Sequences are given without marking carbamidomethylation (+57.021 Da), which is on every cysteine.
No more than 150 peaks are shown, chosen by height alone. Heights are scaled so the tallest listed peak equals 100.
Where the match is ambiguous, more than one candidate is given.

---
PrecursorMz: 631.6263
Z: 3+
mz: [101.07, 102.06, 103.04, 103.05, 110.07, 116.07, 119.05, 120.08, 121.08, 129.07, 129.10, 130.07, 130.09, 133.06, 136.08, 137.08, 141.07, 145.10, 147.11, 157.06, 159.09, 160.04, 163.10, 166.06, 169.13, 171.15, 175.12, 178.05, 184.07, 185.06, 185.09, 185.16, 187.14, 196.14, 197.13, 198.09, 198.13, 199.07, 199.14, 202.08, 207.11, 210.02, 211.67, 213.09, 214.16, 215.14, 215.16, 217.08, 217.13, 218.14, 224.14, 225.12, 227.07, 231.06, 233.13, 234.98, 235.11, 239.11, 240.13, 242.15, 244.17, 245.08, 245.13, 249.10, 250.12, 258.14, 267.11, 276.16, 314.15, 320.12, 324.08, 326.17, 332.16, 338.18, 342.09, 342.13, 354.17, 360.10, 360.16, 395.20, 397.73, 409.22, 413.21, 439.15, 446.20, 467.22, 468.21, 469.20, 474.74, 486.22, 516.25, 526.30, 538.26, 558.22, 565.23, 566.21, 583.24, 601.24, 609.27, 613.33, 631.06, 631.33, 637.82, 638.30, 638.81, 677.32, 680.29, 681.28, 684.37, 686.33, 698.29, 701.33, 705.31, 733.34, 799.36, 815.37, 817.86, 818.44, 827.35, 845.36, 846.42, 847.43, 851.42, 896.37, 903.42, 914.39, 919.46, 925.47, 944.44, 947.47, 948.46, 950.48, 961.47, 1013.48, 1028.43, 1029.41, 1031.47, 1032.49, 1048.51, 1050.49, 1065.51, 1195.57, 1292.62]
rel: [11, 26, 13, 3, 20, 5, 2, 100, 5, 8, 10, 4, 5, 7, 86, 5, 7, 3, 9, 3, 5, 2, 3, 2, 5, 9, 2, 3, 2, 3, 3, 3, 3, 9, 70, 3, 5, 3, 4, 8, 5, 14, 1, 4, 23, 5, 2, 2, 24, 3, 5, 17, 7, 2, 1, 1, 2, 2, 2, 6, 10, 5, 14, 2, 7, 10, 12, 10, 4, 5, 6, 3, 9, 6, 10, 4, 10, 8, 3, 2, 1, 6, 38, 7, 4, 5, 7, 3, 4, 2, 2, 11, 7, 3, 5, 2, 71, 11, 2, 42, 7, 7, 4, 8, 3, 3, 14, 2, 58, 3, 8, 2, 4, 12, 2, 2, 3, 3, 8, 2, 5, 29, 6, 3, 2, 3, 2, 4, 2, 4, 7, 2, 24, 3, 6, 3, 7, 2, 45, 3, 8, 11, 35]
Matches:
1) QLEDDPFSNYASLHEK: 99%
Calculated monoisotopic mass: 1891.8588 Da; Intensity explained: 72%; Backbone bonds with an ion: 13 of 15; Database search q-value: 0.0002; Observed mass: 1891.857 Da; Residues the ladder does not order: Q1-L2, E3-D4
Fragment assignments: 147.11 y1 +K, 276.16 y2 +E, 413.21 y3 +H, 207.11 y3++, 526.30 y4 +L, 613.33 y5 +S, 684.37 y6 +A, 847.43 y7 +Y, 961.47 y8 +N, 1048.51 y9 +S, 1195.57 y10 +F, 1292.62 y11 +P, 242.15 b2 +QL, 486.22 b4 +ED, 601.24 b5 +D, 698.29 b6 +P, 845.36 b7 +F, 129.10 y1-H2O, 130.09 y1-NH3, 258.14 y2-H2O, 395.20 y3-H2O, 944.44 y8-NH3, 1031.47 y9-NH3, 516.25 y9-NH3++, 637.82 y11-H2O++, 638.30 y11-NH3++, 817.86 y14-NH3++, 224.14 b2-H2O, 225.12 b2-NH3, 354.17 b3-NH3, 468.21 b4-H2O, 469.20 b4-NH3, 583.24 b5-H2O, 680.29 b6-H2O, 681.28 b6-NH3, 827.35 b7-H2O, 914.39 b8-H2O, 1028.43 b9-H2O, 1029.41 b9-NH3, 101.07 a1, 214.16 a2, 184.07 internal-SN-H2O, 185.09 internal-DP-CO, 202.08 internal-SN, 213.09 internal-DP, 217.08 internal-ED-CO, 217.13 internal-PF-CO, 227.07 internal-ED-H2O, 231.06 internal-DD, 235.11 internal-FS, 239.11 internal-HE-CO, 245.08 internal-ED, 245.13 internal-PF, 249.10 internal-HE-H2O, 267.11 internal-HE, 314.15 internal-PFS-H2O, 332.16 internal-PFS, 338.18 internal-SLH, 342.09 internal-EDD-H2O, 360.10 internal-EDD, 360.16 internal-DPF, 409.22 internal-ASLH, 467.22 internal-SLHE, 609.27 internal-PFSNY, 102.06 immonium E, 110.07 immonium H, 120.08 immonium F, 136.08 immonium Y, 121.08 immonium F isotope, 137.08 immonium Y isotope, 215.16 a2 isotope, 218.14 internal-PF-CO isotope, 638.81 y11-NH3++ isotope

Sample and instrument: The proteins underwent trypsin digestion. Instrument of acquisition: Orbitrap Fusion. Fragment peaks have been charge-reduced to 1+ wherever their charge could be determined.